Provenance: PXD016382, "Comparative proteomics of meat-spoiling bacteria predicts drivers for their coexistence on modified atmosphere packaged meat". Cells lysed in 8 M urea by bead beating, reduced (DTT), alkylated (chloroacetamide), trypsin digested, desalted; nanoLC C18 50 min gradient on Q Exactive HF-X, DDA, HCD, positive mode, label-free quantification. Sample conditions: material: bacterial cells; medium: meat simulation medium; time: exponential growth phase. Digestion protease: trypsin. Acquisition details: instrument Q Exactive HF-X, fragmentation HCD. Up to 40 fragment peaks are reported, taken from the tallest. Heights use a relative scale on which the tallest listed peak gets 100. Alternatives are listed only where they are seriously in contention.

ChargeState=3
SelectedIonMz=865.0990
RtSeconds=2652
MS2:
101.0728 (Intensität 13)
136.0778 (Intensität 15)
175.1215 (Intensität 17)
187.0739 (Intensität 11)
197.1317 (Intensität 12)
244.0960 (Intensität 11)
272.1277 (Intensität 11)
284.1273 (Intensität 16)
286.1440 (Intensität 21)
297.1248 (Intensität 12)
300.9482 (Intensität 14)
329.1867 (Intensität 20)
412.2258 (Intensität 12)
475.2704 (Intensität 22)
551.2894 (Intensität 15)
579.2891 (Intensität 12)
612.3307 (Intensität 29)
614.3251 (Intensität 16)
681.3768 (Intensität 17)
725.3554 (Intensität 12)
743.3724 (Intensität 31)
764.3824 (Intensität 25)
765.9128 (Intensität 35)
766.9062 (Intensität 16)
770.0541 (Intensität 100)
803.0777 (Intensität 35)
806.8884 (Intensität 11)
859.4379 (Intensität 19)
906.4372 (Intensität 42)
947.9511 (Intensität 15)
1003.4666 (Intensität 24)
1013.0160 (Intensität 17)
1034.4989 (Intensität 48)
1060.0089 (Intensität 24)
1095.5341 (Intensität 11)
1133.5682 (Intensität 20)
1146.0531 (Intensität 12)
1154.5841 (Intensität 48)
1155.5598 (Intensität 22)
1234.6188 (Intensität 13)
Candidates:
1. ADVPADKNGIYSQTVQYMHSNVR (prob. 99%)
Calculated mass: 2592.2391 Da
Mass error: +13.9 ppm
Share of listed intensity explained: 67%
Bonds covered: 13 of 22
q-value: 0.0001
Protein match: Aminopeptidase (BTBSAS_200005, A0A1D2L015)
Order not shown by the fragments: A1-D2, P4-D6, K7-I10, S12-Q13, S20-V22
Marked peaks: imm(Q) at 101.0728, imm(Y) at 136.0778, y1 at 175.1215, b2 at 187.0739, internal PAD at 284.1273, b3 at 286.1440, internal QTV at 329.1867, internal PADK at 412.2258, y4 at 475.2704, y5 at 612.3307, y12++ at 725.3554, y6 at 743.3724, y20+++ at 770.0541, y21+++ at 803.0777, y13++ at 806.8884, y7 at 906.4372, y17++ at 1013.0160, y8 at 1034.4989, b19++ at 1060.0089, y9 at 1133.5682, y20-NH3++ at 1146.0531, y20++ at 1154.5841, y10 at 1234.6188